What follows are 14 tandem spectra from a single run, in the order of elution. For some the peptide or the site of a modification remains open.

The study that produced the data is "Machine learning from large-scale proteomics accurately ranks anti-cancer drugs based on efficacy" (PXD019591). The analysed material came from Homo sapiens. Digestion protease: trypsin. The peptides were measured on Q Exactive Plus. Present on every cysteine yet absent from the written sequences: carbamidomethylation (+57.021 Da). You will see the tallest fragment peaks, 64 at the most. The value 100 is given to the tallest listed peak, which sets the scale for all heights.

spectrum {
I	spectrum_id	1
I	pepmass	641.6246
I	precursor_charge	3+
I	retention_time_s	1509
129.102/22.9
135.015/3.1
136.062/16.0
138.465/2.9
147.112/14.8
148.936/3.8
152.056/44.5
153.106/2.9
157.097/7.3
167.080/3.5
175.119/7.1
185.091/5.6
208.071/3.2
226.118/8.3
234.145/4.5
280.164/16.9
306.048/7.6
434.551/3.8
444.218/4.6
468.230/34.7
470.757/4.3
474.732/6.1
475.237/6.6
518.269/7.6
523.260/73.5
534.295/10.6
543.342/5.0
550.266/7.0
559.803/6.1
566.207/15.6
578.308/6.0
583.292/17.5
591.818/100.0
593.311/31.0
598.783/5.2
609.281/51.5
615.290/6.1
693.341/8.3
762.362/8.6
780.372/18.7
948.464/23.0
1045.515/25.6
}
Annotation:
y(1): 147.112
y(2): 234.145
y(9): 948.464
y(9)²⁺: 474.732
y(10): 1045.515
y(10)²⁺: 523.260
b(4): 566.207
y(1)-H2O: 129.102
b(4)-H3PO4: 468.230
b(6)-H3PO4: 693.341
b(7)-H3PO4: 780.372
b(11)-H3PO4²⁺: 609.281
internal-SP-CO: 157.097
internal-SP-H2O: 167.080
internal-SP: 185.091
internal-PQ: 226.118
y(9)²⁺ iso1: 475.237
Best hit: S[Phospho]RQNPQSPPQDSSVTSK, probability 90%
Calculated monoisotopic mass: 1921.8531 Da
Species: Homo sapiens
Residues the ladder does not order: S1-N4, P5-S7, P9-T15

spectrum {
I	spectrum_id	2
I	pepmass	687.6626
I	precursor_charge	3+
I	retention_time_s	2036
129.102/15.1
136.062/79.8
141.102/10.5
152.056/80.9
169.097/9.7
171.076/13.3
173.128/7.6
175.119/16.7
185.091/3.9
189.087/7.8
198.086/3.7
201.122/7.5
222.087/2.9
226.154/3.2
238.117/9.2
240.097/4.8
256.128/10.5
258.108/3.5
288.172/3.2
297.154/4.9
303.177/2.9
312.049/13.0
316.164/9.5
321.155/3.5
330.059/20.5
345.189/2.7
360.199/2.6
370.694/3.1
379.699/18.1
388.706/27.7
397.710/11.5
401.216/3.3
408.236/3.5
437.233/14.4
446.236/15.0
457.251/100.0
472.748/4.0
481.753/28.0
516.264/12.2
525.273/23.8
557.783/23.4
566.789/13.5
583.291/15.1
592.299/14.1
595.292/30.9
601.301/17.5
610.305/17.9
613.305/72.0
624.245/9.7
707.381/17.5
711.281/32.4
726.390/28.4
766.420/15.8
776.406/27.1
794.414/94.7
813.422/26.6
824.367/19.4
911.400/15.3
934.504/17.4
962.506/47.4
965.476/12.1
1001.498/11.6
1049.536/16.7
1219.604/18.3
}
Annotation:
y(1): 175.119
y(2): 303.177
y(3): 360.199
y(4): 457.251
y(5): 624.245
y(6): 711.281
y(7): 824.367
y(8): 911.400
b(4): 408.236
b(7): 707.381
b(8): 794.414
b(8)²⁺: 397.710
b(9)²⁺: 446.236
b(10): 962.506
b(10)²⁺: 481.753
b(11): 1049.536
b(11)²⁺: 525.273
y(6)-H3PO4: 613.305
y(7)-H3PO4: 726.390
y(8)-H3PO4: 813.422
y(10)-H3PO4: 1001.498
b(7)-H2O²⁺: 345.189
b(8)-H2O: 776.406
b(8)-H2O²⁺: 388.706
b(9)-H2O²⁺: 437.233
b(10)-H2O²⁺: 472.748
b(11)-H2O²⁺: 516.264
b(12)-H2O²⁺: 566.789
b(13)-H2O: 1219.604
b(13)-H2O²⁺: 610.305
a(8): 766.420
a(10): 934.504
internal-PA-CO: 141.102
internal-PA: 169.097
internal-TS-H2O: 171.076
internal-SL-CO: 173.128
internal-SP: 185.091
internal-TS: 189.087
internal-SL: 201.122
internal-GPT-H2O: 238.117
internal-GPT: 256.128
Best hit: RPPGPTTSPASTSLSS[Phospho]PGQR, probability 98%
Calculated monoisotopic mass: 2059.9688 Da
Species: Homo sapiens
Residues the ladder does not order: R1-G4, P5-T7

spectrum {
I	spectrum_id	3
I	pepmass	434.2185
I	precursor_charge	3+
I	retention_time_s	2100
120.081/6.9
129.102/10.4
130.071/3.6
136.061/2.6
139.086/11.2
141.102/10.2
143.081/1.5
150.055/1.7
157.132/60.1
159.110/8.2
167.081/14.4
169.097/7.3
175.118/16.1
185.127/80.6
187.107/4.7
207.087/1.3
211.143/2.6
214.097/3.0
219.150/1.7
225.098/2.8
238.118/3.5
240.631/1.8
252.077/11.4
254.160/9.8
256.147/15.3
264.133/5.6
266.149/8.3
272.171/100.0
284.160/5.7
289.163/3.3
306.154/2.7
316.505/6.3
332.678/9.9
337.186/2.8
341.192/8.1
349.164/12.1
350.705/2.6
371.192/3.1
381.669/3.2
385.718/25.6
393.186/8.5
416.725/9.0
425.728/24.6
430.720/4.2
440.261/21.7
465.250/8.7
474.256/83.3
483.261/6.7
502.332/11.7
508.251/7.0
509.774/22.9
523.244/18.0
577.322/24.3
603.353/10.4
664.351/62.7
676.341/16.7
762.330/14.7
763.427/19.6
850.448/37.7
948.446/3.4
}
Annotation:
y(1): 175.118
y(2): 272.171
y(6): 762.330
y(6)²⁺: 381.669
y(9)²⁺: 523.244
y(9)³⁺: 349.164
b(2): 185.127
y(2)-H2O: 254.160
y(3)-H3PO4: 341.192
y(4)-H3PO4: 440.261
y(5)-H3PO4: 577.322
y(5)-H3PO4²⁺: 289.163
y(6)-H3PO4: 664.351
y(6)-H3PO4²⁺: 332.678
y(7)-H3PO4: 763.427
y(8)-H3PO4: 850.448
y(8)-H3PO4²⁺: 425.728
y(9)-H3PO4²⁺: 474.256
y(10)-H3PO4²⁺: 509.774
a(2): 157.132
internal-AP-CO: 141.102
internal-AA: 143.081
internal-AP: 169.097
internal-SV: 187.107
internal-SH-H2O: 207.087
internal-SH: 225.098
internal-PSV-H2O: 266.149
internal-PSV: 284.160
internal-PSVS: 371.192
internal-PSVSH: 508.251
Best hit: LAAPSVSHVS[Phospho]PR, probability 99%
Calculated monoisotopic mass: 1299.6337 Da
Species: Homo sapiens
Residues the ladder does not order: L1-A2, P4-V6, S7-S10

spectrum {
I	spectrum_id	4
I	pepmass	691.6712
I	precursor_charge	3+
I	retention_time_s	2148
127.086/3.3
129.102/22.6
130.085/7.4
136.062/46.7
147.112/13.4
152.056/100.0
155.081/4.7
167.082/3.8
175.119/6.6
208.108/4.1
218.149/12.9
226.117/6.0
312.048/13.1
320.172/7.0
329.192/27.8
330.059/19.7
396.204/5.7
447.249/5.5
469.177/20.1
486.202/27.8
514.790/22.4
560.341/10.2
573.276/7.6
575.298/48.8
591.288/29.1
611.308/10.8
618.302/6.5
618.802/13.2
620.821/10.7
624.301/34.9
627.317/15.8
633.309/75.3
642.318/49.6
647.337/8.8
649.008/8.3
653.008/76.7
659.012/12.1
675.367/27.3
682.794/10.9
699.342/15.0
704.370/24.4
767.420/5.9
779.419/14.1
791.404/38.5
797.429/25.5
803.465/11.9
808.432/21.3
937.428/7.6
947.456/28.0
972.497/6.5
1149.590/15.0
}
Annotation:
y(1): 147.112
y(2): 218.149
y(4): 447.249
y(5): 560.341
y(6): 675.367
y(7): 803.465
y(9)²⁺: 514.790
b(2): 320.172
b(5): 591.288
b(6): 704.370
b(7): 791.404
b(7)²⁺: 396.204
y(1)-H2O: 129.102
y(1)-NH3: 130.085
b(5)-H2O: 573.276
b(9)-H3PO4: 947.456
p-H3PO4³⁺: 659.012
Best hit: RYPSSISSS[Phospho]PQKDLTQAK, probability 75%; RYPSSISS[Phospho]SPQKDLTQAK, probability 20%
The peaks do not settle the modification site.
Species: Homo sapiens

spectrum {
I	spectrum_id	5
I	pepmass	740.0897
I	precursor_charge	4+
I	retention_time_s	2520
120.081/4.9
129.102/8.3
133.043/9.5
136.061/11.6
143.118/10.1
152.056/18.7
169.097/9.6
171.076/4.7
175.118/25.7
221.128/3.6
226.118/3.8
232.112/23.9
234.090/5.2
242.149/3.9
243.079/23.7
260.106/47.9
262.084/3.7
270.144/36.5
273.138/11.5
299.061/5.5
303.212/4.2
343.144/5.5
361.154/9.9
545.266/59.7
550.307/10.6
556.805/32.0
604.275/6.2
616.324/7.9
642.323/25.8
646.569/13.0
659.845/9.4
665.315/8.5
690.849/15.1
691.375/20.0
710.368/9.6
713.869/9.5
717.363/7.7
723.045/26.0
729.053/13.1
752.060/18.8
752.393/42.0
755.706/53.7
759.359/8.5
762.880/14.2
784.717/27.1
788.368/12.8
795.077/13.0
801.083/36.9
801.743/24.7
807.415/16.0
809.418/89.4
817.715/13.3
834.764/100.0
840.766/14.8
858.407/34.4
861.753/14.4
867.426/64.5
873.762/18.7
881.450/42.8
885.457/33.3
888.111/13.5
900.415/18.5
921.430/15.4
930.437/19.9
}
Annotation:
y(1): 175.118
y(5): 545.266
y(5)²⁺: 273.138
y(12)²⁺: 665.315
y(14)²⁺: 759.359
y(16)²⁺: 858.407
b(2): 260.106
b(3): 361.154
y(9)-H3PO4: 881.450
y(12)-H3PO4²⁺: 616.324
y(13)-H3PO4²⁺: 659.845
y(14)-H3PO4²⁺: 710.368
y(16)-H3PO4²⁺: 809.418
b(3)-H2O: 343.144
a(2): 232.112
F immonium: 120.081
C(cam) immonium: 133.043
Best hit: VCTFS[Phospho]PQRVSPTTSPRPAS[Phospho]PVPGSER, probability 45%; VCTFSPQRVS[Phospho]PTTSPRPAS[Phospho]PVPGSER, probability 40%
The peaks do not settle the modification site.
Species: Homo sapiens

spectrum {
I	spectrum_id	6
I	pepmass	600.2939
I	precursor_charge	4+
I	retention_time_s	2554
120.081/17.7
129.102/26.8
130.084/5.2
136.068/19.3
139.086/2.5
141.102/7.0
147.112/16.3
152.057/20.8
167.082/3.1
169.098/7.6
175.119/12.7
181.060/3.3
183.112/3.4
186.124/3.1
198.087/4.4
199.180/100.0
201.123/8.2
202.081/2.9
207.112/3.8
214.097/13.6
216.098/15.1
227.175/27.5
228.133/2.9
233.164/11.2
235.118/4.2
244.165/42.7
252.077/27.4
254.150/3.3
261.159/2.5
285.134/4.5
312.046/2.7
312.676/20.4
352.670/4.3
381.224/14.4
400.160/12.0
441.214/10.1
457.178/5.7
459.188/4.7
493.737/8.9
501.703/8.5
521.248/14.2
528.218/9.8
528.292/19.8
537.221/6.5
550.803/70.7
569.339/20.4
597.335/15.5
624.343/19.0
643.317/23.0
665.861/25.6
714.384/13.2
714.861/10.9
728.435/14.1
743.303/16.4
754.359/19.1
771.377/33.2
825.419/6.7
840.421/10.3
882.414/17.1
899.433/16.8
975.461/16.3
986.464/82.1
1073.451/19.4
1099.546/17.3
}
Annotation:
y(1): 147.112
y(2): 244.165
y(3): 381.224
y(4): 528.292
y(5): 643.317
y(6): 771.377
y(7): 899.433
y(8): 986.464
y(8)²⁺: 493.737
y(9): 1099.546
b(2): 227.175
y(1)-H2O: 129.102
y(1)-NH3: 130.084
y(7)-NH3: 882.414
y(7)-H2O²⁺: 441.214
a(2): 199.180
internal-PA-CO: 141.102
internal-PA: 169.098
internal-IS-H2O: 183.112
internal-SQ-H2O: 198.087
internal-IS: 201.123
internal-NS: 202.081
internal-SQ: 216.098
internal-LN: 228.133
internal-HP: 235.118
internal-FH: 285.134
internal-DFH: 400.160
internal-QDFH: 528.218
F immonium: 120.081
Best hit: IILNSHS[Phospho]PAGSAAISQQDFHPK, probability 55%; IILNSHSPAGS[Phospho]AAISQQDFHPK, probability 20%; IILNS[Phospho]HSPAGSAAISQQDFHPK, probability 10%
The peaks do not settle the modification site.
Species: Homo sapiens

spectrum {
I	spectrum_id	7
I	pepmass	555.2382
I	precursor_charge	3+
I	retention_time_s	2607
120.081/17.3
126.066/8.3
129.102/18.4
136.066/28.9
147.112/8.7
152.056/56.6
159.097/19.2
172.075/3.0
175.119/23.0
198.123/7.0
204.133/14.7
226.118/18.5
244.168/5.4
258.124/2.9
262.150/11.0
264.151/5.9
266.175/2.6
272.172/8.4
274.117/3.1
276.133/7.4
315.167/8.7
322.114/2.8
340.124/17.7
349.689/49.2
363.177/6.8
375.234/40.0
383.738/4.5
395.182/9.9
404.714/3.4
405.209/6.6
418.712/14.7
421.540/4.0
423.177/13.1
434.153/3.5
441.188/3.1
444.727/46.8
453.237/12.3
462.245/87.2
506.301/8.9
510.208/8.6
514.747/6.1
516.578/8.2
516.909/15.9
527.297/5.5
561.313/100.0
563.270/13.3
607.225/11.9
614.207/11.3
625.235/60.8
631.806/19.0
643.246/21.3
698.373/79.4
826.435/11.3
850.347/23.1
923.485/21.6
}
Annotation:
y(1): 175.119
y(2): 262.150
y(3): 375.234
y(4): 561.313
y(5): 698.373
y(5)²⁺: 349.689
y(6): 826.435
y(7): 923.485
y(7)²⁺: 462.245
y(9)²⁺: 563.270
y(10)²⁺: 631.806
y(10)³⁺: 421.540
y(6)-H2O²⁺: 404.714
y(6)-NH3²⁺: 405.209
y(7)-H2O²⁺: 453.237
b(4)-H3PO4: 441.188
b(6)-H3PO4: 643.246
internal-PQ-CO: 198.123
internal-PQ: 226.118
internal-HSD-H2O: 322.114
internal-HSD: 340.124
internal-PQH: 363.177
F immonium: 120.081
Best hit: S[Phospho]SFHSDPQHWLSR, probability 60%; SS[Phospho]FHSDPQHWLSR, probability 35%
The peaks do not settle the modification site.
Species: Homo sapiens

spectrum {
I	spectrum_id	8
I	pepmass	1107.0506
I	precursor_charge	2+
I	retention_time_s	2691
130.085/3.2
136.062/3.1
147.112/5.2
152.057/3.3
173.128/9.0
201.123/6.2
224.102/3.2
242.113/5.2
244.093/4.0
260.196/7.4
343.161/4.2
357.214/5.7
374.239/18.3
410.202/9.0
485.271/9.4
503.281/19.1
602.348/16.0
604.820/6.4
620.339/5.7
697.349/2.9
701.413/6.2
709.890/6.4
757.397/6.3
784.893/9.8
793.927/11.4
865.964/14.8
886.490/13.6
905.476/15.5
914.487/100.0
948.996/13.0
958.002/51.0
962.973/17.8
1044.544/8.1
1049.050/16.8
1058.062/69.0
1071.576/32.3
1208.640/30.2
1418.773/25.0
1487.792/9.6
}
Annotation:
y(1): 147.112
y(2): 260.196
y(3): 374.239
y(4): 503.281
y(5): 602.348
y(6): 701.413
y(8): 886.490
y(10): 1071.576
y(11): 1208.640
y(11)²⁺: 604.820
y(13): 1418.773
y(13)²⁺: 709.890
b(2): 201.123
y(1)-NH3: 130.085
y(3)-NH3: 357.214
y(4)-H2O: 485.271
y(14)-H3PO4: 1487.792
y(15)-H3PO4²⁺: 793.927
y(17)-H3PO4²⁺: 865.964
y(18)-H3PO4²⁺: 914.487
y(19)-H3PO4²⁺: 958.002
b(8)-H3PO4: 697.349
b(11)-H3PO4: 1044.544
b(16)-H3PO4²⁺: 757.397
a(2): 173.128
p-H3PO4²⁺: 1058.062
internal-SPG-H2O: 224.102
internal-SPG: 242.113
internal-EN: 244.093
internal-VEN: 343.161
Best hit: TVSPGSVS[Phospho]PIHGQGQVVENLK, probability 95%
Calculated monoisotopic mass: 2212.0889 Da
Species: Homo sapiens
Residues the ladder does not order: T1-V2, S3-S8, P9-I10, G12-Q13, G14-Q15

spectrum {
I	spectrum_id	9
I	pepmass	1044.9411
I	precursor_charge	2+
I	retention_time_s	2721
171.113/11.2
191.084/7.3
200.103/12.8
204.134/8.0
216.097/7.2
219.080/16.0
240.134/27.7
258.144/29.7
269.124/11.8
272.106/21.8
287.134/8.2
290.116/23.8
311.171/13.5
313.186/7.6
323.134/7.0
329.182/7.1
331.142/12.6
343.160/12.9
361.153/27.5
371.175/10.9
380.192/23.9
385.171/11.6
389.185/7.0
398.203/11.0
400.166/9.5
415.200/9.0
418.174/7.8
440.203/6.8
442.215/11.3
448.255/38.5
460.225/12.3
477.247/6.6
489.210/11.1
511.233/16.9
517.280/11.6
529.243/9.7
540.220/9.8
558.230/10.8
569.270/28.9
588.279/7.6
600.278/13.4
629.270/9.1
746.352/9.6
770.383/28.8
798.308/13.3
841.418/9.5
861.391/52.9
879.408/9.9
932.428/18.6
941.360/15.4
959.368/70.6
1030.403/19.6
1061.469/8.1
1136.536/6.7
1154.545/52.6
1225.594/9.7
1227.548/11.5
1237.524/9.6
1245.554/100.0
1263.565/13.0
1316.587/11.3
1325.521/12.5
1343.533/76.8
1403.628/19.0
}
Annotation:
y(2): 204.134
y(4): 448.255
y(8): 959.368
y(9): 1030.403
y(12): 1343.533
b(2): 171.113
b(3): 258.144
b(4): 389.185
b(5): 460.225
b(6): 588.279
b(8): 746.352
y(5)-H3PO4: 517.280
y(8)-H3PO4: 861.391
y(8)-H2O: 941.360
y(9)-H3PO4: 932.428
y(10)-H3PO4: 1061.469
y(12)-H3PO4: 1245.554
y(12)-H2O: 1325.521
y(13)-H3PO4: 1316.587
y(14)-H3PO4: 1403.628
b(3)-H2O: 240.134
b(4)-H2O: 371.175
b(5)-H2O: 442.215
internal-SM-CO: 191.084
internal-AQ: 200.103
internal-QS: 216.097
internal-SM: 219.080
internal-AQS-H2O: 269.124
internal-ASM-H2O: 272.106
internal-AQS: 287.134
internal-ASM: 290.116
internal-MAQ: 331.142
internal-SAPS: 343.160
internal-ASMA: 361.153
internal-APSE: 385.171
internal-SMAQ: 418.174
Best hit: VASMAQSAPSEAPSCS[Phospho]PFGK, probability 98%
Calculated monoisotopic mass: 2087.8693 Da
Species: Homo sapiens
Residues the ladder does not order: V1-A2, S7-A8, P9-E11, P13-S16, P17-F18, G19-K20

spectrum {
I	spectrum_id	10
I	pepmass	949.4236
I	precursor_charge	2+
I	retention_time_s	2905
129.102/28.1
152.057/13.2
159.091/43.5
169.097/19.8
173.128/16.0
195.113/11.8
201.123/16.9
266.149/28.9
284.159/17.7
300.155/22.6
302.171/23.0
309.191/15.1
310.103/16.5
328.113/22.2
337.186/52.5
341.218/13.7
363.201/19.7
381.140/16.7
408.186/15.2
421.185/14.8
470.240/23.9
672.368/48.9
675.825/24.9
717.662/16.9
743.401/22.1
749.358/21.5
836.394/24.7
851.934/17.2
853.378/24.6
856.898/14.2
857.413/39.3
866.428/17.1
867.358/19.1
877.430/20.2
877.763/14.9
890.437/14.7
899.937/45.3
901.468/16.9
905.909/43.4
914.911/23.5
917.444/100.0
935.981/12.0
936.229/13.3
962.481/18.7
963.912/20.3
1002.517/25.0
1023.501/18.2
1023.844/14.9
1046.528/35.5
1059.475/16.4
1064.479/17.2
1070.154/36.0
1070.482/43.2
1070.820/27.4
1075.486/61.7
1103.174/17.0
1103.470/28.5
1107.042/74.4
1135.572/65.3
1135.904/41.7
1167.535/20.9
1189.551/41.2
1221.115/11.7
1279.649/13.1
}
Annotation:
y(3): 421.185
y(11): 1075.486
y(1)-H2O: 129.102
b(17)-H2O²⁺: 867.358
Best hit: KDIFGDM[Oxidation]GDSGGPLACNK, probability 60%

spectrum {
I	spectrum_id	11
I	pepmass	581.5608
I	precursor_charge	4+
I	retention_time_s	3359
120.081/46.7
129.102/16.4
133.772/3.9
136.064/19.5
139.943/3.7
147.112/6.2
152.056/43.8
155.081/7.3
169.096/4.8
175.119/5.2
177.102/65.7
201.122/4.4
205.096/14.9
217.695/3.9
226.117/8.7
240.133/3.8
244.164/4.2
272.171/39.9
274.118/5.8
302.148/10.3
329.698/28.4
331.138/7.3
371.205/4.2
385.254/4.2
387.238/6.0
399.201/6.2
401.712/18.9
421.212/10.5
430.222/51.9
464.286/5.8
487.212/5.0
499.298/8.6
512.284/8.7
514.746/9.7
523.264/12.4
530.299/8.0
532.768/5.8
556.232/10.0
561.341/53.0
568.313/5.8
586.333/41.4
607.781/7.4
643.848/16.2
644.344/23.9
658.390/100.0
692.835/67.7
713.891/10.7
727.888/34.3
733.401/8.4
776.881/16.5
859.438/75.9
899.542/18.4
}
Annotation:
y(1): 147.112
y(4): 464.286
y(5): 561.341
y(6): 658.390
y(6)²⁺: 329.698
b(4): 487.212
b(10)²⁺: 607.781
b(12)²⁺: 692.835
b(14)²⁺: 776.881
y(1)-H2O: 129.102
b(2)-NH3: 240.133
b(2)-H2O²⁺: 120.081
b(5)-H3PO4: 556.232
b(12)-H3PO4²⁺: 643.848
b(14)-H3PO4²⁺: 727.888
internal-GPA: 226.117
internal-PGF: 302.148
internal-PPGF: 399.201
internal-PPGFI: 512.284
b(12)-H3PO4²⁺ iso1: 644.344
Best hit: KQDDS[Phospho]PPRPIIGPALPPGFIK, probability 90%
Calculated monoisotopic mass: 2322.2137 Da
Species: Homo sapiens
Residues the ladder does not order: K1-D4, S5-I10, I11-G12, P13-A14, G18-I20

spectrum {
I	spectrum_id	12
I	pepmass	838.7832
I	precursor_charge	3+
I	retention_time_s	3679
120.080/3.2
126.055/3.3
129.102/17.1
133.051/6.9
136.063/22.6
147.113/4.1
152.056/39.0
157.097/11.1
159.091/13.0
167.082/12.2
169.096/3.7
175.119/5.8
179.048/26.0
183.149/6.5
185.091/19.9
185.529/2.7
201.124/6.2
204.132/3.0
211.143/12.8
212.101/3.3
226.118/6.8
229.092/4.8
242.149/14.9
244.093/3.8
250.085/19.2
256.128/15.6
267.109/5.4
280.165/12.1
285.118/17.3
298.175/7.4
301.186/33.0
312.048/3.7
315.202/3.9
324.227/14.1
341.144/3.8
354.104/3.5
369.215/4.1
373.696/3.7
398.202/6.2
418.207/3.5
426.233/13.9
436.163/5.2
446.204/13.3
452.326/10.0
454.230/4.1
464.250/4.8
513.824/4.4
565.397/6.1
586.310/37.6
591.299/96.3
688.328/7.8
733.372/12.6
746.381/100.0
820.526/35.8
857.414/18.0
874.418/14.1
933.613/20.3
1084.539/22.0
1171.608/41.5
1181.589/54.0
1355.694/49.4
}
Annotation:
y(1): 147.113
y(2): 204.132
y(3): 301.186
y(7): 746.381
y(7)²⁺: 373.696
y(11): 1171.608
y(11)²⁺: 586.310
y(13): 1355.694
b(3): 354.104
y(1)-H2O: 129.102
y(4)-NH3: 398.202
y(8)-NH3: 857.414
y(14)-H2O²⁺: 733.372
b(3)-H3PO4: 256.128
b(4)-H3PO4: 369.215
b(8)-H3PO4: 820.526
b(9)-H3PO4: 933.613
internal-PSL-H2O: 280.165
internal-PSL: 298.175
internal-PLL: 324.227
internal-IQPS: 426.233
internal-PSFN: 446.204
F immonium: 120.080
Best hit: S[Phospho]SVLKPLLIQPSPSLQPSFNPGK, probability 70%; SS[Phospho]VLKPLLIQPSPSLQPSFNPGK, probability 20%
The peaks do not settle the modification site.

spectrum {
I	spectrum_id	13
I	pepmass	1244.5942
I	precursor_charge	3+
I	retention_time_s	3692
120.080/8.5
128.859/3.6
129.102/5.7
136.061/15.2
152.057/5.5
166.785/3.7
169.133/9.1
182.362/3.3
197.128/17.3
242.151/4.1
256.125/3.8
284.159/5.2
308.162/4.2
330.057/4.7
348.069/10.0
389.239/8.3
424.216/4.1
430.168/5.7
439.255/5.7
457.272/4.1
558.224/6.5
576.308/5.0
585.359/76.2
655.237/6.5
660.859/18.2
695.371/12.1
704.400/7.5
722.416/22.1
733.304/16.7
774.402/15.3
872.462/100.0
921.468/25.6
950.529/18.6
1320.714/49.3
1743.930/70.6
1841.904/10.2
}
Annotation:
y(3): 389.239
y(5): 585.359
y(6): 722.416
y(8): 950.529
y(12): 1320.714
y(12)²⁺: 660.859
y(17): 1841.904
y(1)-H2O: 129.102
y(13)-H3PO4²⁺: 695.371
y(15)-H3PO4²⁺: 774.402
y(17)-H3PO4: 1743.930
y(17)-H3PO4²⁺: 872.462
b(5)-NH3: 430.168
b(6)-NH3: 558.224
internal-VP-CO: 169.133
internal-VP: 197.128
internal-PVS: 284.159
internal-PVLE: 439.255
F immonium: 120.080
Best hit: GAGFNQNNGAGSENFGLGVVPVSAS[Phospho]PSSVEVHPVLEK, probability 55%

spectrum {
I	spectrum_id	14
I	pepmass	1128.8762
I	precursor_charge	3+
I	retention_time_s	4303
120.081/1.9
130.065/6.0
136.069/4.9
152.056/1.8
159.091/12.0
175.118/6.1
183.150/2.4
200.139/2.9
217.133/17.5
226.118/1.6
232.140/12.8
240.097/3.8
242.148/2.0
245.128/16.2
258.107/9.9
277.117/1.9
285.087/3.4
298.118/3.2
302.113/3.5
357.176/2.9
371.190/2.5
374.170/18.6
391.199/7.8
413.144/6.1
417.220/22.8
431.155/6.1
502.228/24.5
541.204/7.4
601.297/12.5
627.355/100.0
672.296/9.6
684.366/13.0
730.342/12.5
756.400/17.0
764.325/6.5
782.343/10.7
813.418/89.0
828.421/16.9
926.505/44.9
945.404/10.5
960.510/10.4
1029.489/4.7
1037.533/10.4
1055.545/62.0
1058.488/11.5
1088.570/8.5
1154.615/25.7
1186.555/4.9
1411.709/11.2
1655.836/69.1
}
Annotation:
y(1): 175.118
y(2): 232.140
y(4): 417.220
y(6): 627.355
y(7): 756.400
y(8): 813.418
y(9): 926.505
y(10): 1055.545
y(11): 1154.615
y(13): 1411.709
y(15): 1655.836
y(15)²⁺: 828.421
b(2): 200.139
b(7): 782.343
b(8): 945.404
b(9): 1058.488
b(10): 1186.555
y(10)-H2O: 1037.533
b(7)-H3PO4: 684.366
b(7)-H2O: 764.325
b(9)-H3PO4: 960.510
b(10)-H3PO4: 1088.570
internal-PF-CO: 217.133
internal-QE-H2O: 240.097
internal-LQ: 242.148
internal-PF: 245.128
internal-QE: 258.107
internal-FE: 277.117
internal-WD: 302.113
internal-EQV: 357.176
internal-LQE: 371.190
internal-PFE: 374.170
internal-EWD-H2O: 413.144
internal-EWD: 431.155
internal-PFEQ: 502.228
internal-PFEQV: 601.297
internal-PFEQVE: 730.342
F immonium: 120.081
W immonium: 159.091
Best hit: KAS[Phospho]QTSVYLQEWDIPFEQVELGEPIGQGR, probability 60%; KASQT[Phospho]SVYLQEWDIPFEQVELGEPIGQGR, probability 30%; KASQTS[Phospho]VYLQEWDIPFEQVELGEPIGQGR, probability 10%
The peaks do not settle the modification site.
Species: Homo sapiens